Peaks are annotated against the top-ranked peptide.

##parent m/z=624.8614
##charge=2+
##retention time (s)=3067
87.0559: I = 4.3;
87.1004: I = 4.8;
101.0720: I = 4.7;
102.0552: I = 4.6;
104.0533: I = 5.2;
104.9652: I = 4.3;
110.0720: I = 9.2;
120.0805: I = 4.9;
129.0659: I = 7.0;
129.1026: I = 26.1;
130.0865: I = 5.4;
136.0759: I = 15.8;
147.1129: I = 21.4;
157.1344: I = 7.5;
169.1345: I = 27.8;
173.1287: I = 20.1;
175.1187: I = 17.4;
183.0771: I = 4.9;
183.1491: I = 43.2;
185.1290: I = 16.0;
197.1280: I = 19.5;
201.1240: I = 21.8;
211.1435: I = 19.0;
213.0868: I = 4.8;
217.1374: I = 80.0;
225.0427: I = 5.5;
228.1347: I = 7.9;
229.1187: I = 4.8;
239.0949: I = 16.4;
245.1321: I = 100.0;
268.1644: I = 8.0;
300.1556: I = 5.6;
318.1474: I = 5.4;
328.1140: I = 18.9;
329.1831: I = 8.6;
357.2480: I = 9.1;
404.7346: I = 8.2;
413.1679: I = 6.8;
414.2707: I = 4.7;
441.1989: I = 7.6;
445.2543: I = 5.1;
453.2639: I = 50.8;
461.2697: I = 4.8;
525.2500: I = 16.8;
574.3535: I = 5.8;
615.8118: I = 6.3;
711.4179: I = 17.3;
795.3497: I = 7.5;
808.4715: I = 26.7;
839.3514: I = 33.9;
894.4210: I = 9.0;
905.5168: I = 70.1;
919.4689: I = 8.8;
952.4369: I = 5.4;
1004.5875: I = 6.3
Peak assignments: 104.0533 M immonium, 110.0720 H immonium, 129.1026 y1-H2O, 130.0865 y1-NH3, 147.1129 y1, 169.1345 int(VP-CO), 197.1280 int(VP), 217.1374 a2, 245.1321 b2, 329.1831 b6-H2O²⁺, 404.7346 y8²⁺, 445.2543 int(PPHI), 453.2639 y9²⁺, 461.2697 y5, 574.3535 y6, 711.4179 y7, 808.4715 y8, 905.5168 y9, 1004.5875 y10
Ranking: {"IMVPPHIGVGTK": "99%"}
Modified residues: none; Matched intensity: 56%; Protein match: Elongation factor P (efp, A1B2K8); Position in protein: 180-191; Organism: Paracoccus denitrificans; Observed mass: 1247.708 Da

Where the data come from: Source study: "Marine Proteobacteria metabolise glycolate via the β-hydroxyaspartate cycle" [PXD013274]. Species: Paracoccus denitrificans PD1222. Experimental condition: strain: PD1222; material: cells; time: mid-exponential phase; extract: SDS lysate, tryptic peptides (SP3). Proteins were cut into peptides with trypsin. Instrument | Q Exactive.